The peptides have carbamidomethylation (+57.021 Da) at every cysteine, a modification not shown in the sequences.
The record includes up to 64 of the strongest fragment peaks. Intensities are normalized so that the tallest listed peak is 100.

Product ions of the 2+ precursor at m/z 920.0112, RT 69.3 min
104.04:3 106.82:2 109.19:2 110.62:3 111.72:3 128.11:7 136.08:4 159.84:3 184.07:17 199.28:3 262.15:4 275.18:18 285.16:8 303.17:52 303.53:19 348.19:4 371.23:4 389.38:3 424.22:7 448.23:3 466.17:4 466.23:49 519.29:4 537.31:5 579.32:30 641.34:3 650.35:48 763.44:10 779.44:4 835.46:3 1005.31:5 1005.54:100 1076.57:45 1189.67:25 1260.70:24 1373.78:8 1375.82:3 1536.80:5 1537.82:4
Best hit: (ac)-LFYLALAPELFGTVSR, 0.90
PTMs: acetylation on the N-terminus
Molecular formula: C89H135N19O23
Calculated monoisotopic mass: 1837.9978 Da
Mass error: +5.4 ppm
Bonds covered: 9 of 15
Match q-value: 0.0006
Stretches of unproven order: L1-F2, P8-E9, L10-F11, G12-V14, S15-R16
Ion assignments:
y9+	1005.54
b2+	303.17
b3+	466.23
b5+	650.35
y10+	1076.57
b4+	579.32
y11+	1189.67
y12+	1260.70
a2+	275.18
b6+	763.44
y13+	1373.78
b2-H2O+	285.16
a1+	128.11
internal-FYL	424.22
y5+	519.29
y2+	262.15
internal-YLA	348.19
y7+	779.44
immonium Y	136.08
b3-H2O+	448.23

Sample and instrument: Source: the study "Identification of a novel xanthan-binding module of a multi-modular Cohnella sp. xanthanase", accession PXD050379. The analysed material came from Cohnella sp. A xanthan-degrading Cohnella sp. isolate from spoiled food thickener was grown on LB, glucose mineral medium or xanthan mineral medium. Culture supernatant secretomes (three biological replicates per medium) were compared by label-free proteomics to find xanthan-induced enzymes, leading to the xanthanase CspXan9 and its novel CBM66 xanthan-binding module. Recorded for this sample: strain: 56 VKM B-36720; genome: JAZDQE000000000; material: culture supernatant (secretome); extract: in-gel tryptic digest. enzyme=trypsin. For these measurements the instrument was Q Exactive HF and fragmentation was done by HCD.